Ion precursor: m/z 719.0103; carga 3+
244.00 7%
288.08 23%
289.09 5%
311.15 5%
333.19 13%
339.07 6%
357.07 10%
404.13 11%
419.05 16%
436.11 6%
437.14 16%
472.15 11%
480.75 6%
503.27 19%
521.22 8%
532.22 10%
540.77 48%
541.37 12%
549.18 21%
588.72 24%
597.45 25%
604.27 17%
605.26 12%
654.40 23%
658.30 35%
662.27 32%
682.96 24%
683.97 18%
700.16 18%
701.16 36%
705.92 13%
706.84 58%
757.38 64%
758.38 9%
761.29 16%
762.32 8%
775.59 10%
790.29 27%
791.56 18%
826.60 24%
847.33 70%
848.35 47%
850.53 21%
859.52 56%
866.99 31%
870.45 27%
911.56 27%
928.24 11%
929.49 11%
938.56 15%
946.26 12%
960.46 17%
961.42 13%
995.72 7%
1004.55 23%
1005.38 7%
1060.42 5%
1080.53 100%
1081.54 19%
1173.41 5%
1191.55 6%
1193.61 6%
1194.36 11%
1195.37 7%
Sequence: YDSAPATDGSGTALGWTVAWK at M+1 [probable, 90%]
Formula: C97H140N24O32
Calculated mass: 2153.0065 Da
Intensity explained: 43%
Marked peaks:
244.00 7% (unknown)
288.08 23% (unknown)
289.09 5% (unknown)
311.15 5% (unknown)
333.19 13% (y_2)
339.07 6% (unknown)
357.07 10% (unknown)
404.13 11% (y_3)
419.05 16% (b_4-H2O)
436.11 6% (unknown)
437.14 16% (b_4)
472.15 11% (unknown)
480.75 6% (y_8++)
503.27 19% (y_4)
521.22 8% (unknown)
532.22 10% (unknown)
540.77 48% (unknown)
541.37 12% (unknown)
549.18 21% (unknown)
588.72 24% (b_13-H2O++)
597.45 25% (unknown)
604.27 17% (y_5)
605.26 12% (unknown)
654.40 23% (b_14++)
658.30 35% (unknown)
662.27 32% (unknown)
682.96 24% (b_15++)
683.97 18% (unknown)
700.16 18% (unknown)
701.16 36% (unknown)
705.92 13% (unknown)
706.84 58% (unknown)
757.38 64% (unknown)
758.38 9% (unknown)
761.29 16% (unknown)
762.32 8% (unknown)
775.59 10% (y_15++ or b_16++)
790.29 27% (y_6)
791.56 18% (unknown)
826.60 24% (b_17++)
847.33 70% (y_7)
848.35 47% (y_7 M+1)
850.53 21% (y_17-H2O++)
859.52 56% (y_17++)
866.99 31% (b_18-H2O++)
870.45 27% (unknown)
911.56 27% (b_19++)
928.24 11% (unknown)
929.49 11% (unknown)
938.56 15% (y_19++)
946.26 12% (unknown)
960.46 17% (y_8)
961.42 13% (y_8 M+1)
995.72 7% (unknown)
1004.55 23% (b_20++)
1005.38 7% (unknown)
1060.42 5% (unknown)
1080.53 100% (unknown)
1081.54 19% (unknown)
1173.41 5% (unknown)
1191.55 6% (unknown)
1193.61 6% (unknown)
1194.36 11% (b_13)
1195.37 7% (b_13 M+1)

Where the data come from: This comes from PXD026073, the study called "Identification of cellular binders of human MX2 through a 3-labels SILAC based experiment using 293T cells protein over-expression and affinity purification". Organism: Homo sapiens. Experimental condition: strain: 293T; material: cell lysate; extract: streptavidin affinity purification. The digesting enzyme was trypsin. Measured on LTQ Orbitrap Velos. The fragment scans are low resolution (about ±0.5 m/z).